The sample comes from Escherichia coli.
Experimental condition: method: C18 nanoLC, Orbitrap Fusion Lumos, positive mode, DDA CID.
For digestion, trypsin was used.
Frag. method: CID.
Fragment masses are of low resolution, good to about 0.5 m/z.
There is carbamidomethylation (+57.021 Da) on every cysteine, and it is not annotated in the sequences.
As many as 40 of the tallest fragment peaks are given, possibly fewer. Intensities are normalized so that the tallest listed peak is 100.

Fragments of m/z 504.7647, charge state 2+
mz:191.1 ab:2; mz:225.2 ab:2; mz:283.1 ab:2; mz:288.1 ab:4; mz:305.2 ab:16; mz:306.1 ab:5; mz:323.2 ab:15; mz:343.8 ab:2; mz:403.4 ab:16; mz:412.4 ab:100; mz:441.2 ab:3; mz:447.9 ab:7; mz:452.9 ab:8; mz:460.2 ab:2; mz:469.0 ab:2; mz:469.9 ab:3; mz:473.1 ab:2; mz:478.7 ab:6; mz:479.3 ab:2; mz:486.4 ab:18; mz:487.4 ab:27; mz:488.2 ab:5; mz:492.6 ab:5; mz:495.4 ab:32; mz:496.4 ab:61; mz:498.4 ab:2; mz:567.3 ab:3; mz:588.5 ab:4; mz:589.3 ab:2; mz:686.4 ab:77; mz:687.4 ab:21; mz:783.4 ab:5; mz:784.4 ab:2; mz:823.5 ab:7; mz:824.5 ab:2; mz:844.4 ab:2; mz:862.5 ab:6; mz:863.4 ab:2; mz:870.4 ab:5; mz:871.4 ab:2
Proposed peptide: NAHPNQSLK
Match confidence: 0.99
Chemical formula: C42H69N15O14
Calculated monoisotopic mass: 1007.5148 Da
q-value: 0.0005
Marked peaks: 305.2 (b3-H2O+) | 323.2 (b3+) | 343.8 (y6++) | 403.4 (y7-H2O++ or b4-NH3+) | 412.4 (y7++) | 447.9 (y8++) | 495.4 (prec-H2O++) | 686.4 (y6+) | 687.4 (y6+ isotope) | 823.5 (y7+) | 824.5 (y7+ isotope) | 844.4 (b8-H2O+) | 862.5 (b8+) | 863.4 (b8+ isotope)